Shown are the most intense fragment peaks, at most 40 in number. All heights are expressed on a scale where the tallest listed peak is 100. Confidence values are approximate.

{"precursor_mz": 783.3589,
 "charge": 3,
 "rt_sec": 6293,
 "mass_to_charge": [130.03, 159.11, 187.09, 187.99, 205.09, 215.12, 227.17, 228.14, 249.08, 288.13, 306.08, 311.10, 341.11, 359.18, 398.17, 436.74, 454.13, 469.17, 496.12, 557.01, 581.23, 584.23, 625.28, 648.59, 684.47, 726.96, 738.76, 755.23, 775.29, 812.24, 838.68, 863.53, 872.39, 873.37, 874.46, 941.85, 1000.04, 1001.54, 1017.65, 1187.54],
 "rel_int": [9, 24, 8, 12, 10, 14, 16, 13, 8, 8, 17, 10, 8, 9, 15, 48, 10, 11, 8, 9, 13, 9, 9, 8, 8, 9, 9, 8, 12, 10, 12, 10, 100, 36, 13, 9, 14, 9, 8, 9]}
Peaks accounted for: 130.03 (y1-NH3) | 159.11 (immonium W) | 227.17 (b2) | 341.11 (b3) | 359.18 (y3-H2O) | 398.17 (b4) | 436.74 (y8(2+)) | 469.17 (b5) | 581.23 (b11(2+)) | 584.23 (b6) | 738.76 (b13(2+)) | 775.29 (y7) | 872.39 (y8) | 873.37 (y8 isotope) | 941.85 (b17-H2O(2+)) | 1001.54 (y9) | 1187.54 (y10)
Match: (+42.01)-ALNGADVDDFTWEPPTEAETK - 90%
Share of listed intensity explained: 60% | Bond coverage: 9 of 20 | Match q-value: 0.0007 | Observed mass: 2347.055 Da

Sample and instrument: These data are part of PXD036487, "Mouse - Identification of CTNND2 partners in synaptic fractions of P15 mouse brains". organism=Mus musculus. Sample conditions: strain: Swiss; material: brain synaptic membrane fraction; time: postnatal day 15. Proteolytic enzyme: trypsin. Instrument = Orbitrap Fusion; fragmentation = HCD. Low-resolution MS/MS; allow 0.5 m/z on fragment masses.